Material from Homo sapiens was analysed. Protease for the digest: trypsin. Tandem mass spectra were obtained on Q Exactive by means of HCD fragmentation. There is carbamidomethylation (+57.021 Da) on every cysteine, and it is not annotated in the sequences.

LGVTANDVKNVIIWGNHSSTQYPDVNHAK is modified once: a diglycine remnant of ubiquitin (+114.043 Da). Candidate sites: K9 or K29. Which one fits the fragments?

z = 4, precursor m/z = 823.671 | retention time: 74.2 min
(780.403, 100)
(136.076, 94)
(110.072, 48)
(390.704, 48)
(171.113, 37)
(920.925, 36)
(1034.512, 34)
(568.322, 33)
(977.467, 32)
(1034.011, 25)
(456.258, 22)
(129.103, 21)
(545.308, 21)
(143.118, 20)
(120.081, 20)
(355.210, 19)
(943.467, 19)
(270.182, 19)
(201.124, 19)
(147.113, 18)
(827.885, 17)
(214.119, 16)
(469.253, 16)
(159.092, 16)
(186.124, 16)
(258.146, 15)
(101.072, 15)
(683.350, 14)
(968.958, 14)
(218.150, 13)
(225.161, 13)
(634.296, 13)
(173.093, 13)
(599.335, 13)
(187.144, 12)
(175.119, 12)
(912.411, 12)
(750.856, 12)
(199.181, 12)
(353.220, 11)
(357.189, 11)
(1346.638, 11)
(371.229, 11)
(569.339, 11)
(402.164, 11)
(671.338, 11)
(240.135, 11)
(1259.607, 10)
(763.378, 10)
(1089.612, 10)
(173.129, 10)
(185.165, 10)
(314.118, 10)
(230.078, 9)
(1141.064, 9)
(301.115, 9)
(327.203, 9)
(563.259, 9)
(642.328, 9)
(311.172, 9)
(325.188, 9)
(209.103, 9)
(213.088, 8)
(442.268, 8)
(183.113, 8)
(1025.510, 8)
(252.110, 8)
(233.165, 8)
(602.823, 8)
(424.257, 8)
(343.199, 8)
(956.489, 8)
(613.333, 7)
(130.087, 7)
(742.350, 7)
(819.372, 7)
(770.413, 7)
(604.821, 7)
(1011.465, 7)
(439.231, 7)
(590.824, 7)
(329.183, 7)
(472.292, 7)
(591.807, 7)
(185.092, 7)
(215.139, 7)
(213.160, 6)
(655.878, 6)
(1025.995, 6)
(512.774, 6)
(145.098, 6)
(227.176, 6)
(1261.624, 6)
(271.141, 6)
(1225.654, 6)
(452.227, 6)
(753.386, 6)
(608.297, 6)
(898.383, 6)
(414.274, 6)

y7^2 at 390.704, y7 at 780.403 and y16^2 at 920.925 will fit K9 but will not fit K29. Assigned site K9: LGVTANDVK[GG]NVIIWGNHSSTQYPDVNHAK.

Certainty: confident
Matched peaks: Q immonium 101.072; H immonium 110.072; y1-18 129.103; y1-17 130.087; Y immonium 136.076; a2 143.118; int TA-28 145.098; y1 147.113; W immonium 159.092; b2 171.113; int TA 173.093; int PD-28 185.092; int VI-28 185.165; int NV-28 186.124; int II-28 199.181; y2-17 201.124; int HA 209.103; int PD 213.088; int VI 213.160; int NV 214.119; y2 218.150; int II 227.176; int ND 230.078; int GVT-18 240.135; int NH 252.110; int GVT 258.146; b3 270.182; int AND 301.115; int NVI 327.203; int GVTA 329.183; b4-18 353.220; y3 355.210; int K[GG]N 357.189; b4 371.229; y7^2 390.704; int TAND 402.164; a5 414.274; b5-18 424.257; b5 442.268; y4-17 452.227; int VK[GG]N 456.258; y4 469.253; int PDVNH 563.259; y5 568.322; int K[GG]NVI 569.339; b11-17^2 604.821; b11^2 613.333; int PDVNHA 634.296; b7 671.338; y6 683.350; y13^2 742.350; b8-17 753.386; y7-17 763.378; b8 770.413; y7 780.403; y15-17^2 819.372; y15^2 827.885; y16-17^2 912.411; y16^2 920.925; y8 943.467; y17-17^2 968.958; y17^2 977.467; b27^3 1025.510; y18^2 1034.011; y18^2 isotope 1034.512; b11 1225.654; y11 1259.607; y21^2 1261.624; y12 1346.638